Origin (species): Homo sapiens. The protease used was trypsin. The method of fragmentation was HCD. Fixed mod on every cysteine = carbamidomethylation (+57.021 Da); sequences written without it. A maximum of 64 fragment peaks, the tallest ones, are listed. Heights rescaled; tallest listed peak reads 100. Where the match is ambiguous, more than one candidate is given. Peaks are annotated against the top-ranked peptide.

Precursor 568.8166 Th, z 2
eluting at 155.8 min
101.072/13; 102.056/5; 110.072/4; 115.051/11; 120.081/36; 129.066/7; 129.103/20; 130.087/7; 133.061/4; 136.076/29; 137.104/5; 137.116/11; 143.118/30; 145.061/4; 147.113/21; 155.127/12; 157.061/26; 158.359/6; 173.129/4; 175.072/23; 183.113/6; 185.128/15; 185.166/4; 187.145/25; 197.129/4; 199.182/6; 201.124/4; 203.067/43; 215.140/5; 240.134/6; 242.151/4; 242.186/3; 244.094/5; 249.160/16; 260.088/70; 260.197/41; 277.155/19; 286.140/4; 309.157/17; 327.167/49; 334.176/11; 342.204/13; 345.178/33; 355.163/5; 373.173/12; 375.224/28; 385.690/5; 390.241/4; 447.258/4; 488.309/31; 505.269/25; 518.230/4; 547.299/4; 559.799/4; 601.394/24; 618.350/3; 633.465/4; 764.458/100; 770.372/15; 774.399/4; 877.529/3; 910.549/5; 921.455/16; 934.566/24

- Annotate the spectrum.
  y1 +K at 147.11; y2 +L at 260.20; y3 +N(+0.98) at 375.22; y4 +I at 488.31; y5 +I at 601.39; y6 +Y at 764.46; y8 +GI at 934.57; b2 +SD at 203.07; b3 +G at 260.09; b4 +I at 373.17; y1-18 at 129.10; y1-17 at 130.09; y2-18 at 242.19; b4-18 at 355.16; b5-18 at 518.23; a2 at 175.07; a4 at 345.18; int IY-28 at 249.16; int IY at 277.16; int DGI at 286.14; int GIY at 334.18; int IIN(+0.98) at 342.20; int IYI at 390.24; int GIYI at 447.26; int YIIN(+0.98) at 505.27; imm. Y at 136.08

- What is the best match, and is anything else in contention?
  SDGIYIIN(+0.98)LK (very strong, 99%)

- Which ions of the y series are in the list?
  y1, y2, y3, y4, y5, y6 and y8.

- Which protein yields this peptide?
  Small ribosomal subunit protein uS2B (RPSA2, A0A8I5KQE6), residues 43 to 52; number of other genes with the same peptide: 1.